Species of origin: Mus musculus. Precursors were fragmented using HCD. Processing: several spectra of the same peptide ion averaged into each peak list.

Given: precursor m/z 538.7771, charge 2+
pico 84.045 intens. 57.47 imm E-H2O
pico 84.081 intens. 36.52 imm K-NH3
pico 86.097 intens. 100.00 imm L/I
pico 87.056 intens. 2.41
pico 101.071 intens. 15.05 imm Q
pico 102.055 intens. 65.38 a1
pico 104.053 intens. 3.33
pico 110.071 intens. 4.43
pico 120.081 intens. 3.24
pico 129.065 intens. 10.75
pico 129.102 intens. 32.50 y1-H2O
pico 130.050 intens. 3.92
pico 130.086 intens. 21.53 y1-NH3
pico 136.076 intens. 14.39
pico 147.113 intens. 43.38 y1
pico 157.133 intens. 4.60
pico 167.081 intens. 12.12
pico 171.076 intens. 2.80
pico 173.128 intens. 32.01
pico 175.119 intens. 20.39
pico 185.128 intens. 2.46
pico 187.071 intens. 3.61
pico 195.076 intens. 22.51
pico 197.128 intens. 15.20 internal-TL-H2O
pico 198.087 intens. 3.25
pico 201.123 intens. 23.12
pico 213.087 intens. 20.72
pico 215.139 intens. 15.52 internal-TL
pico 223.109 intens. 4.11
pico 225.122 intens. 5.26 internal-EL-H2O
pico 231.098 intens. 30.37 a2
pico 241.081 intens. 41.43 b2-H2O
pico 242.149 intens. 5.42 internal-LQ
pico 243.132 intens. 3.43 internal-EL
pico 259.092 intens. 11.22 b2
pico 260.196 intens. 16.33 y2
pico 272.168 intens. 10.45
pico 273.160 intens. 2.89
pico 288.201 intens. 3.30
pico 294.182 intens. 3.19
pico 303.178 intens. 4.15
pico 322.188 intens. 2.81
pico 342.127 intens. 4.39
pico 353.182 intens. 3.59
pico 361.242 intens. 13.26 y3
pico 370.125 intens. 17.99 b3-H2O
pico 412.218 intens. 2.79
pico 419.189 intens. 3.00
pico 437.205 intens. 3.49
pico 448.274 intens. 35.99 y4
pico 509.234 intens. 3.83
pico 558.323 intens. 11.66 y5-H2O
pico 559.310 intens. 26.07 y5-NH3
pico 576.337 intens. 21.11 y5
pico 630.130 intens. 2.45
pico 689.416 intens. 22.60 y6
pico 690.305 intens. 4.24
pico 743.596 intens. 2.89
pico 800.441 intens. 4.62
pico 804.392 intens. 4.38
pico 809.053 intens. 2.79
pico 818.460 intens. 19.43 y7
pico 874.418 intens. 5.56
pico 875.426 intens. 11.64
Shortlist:
- EEELQSTLK [0.99]
Modified residues: none
Chemical formula: C45H77N11O19
Calculated monoisotopic mass: 1075.5397 Da
Source protein: Multimerin-2 (Mmrn2, A6H6E2)
Protein positions: 391-399
Order not shown by the fragments: none